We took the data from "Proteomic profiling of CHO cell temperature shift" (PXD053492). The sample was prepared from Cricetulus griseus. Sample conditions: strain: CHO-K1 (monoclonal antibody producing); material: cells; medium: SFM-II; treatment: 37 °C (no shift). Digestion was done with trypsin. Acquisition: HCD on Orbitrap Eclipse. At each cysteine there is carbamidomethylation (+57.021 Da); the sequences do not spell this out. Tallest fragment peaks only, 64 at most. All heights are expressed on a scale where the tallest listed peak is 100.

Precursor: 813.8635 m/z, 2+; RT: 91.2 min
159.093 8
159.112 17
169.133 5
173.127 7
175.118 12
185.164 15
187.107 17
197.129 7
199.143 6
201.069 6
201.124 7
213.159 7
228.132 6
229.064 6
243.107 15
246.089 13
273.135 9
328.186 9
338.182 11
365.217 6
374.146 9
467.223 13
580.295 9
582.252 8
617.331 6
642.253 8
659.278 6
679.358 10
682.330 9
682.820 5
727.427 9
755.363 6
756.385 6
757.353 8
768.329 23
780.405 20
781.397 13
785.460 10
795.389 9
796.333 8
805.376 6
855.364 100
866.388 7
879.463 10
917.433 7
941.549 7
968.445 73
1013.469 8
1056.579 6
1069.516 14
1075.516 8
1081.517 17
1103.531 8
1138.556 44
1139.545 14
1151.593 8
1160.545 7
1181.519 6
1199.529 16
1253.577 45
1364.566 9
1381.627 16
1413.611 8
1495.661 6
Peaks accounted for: [(175.118, "y1 +R"), (338.182, "y2 +Y"), (467.223, "y3 +E"), (582.252, "y4 +D"), (768.329, "y5 +W"), (855.364, "y6 +S"), (968.445, "y7 +I"), (1081.517, "y8 +L"), (1138.556, "y9 +G"), (1253.577, "y10 +D"), (1381.627, "y11 +Q"), (1495.661, "y12 +N"), (246.089, "b2 +MN"), (374.146, "b3 +Q"), (659.278, "b6 +DGL"), (229.064, "b2-NH3"), (642.253, "b6-NH3"), (173.127, "int IS-CO"), (201.124, "int IS"), (243.107, "int NQ"), (159.093, "imm(W)")]
Leading candidate: MNQDGLISWDEYR
ID confidence: 99%
Share of listed intensity explained: 53% | Backbone bonds with an ion: 12 of 12 | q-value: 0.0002 | Stretches of unproven order: none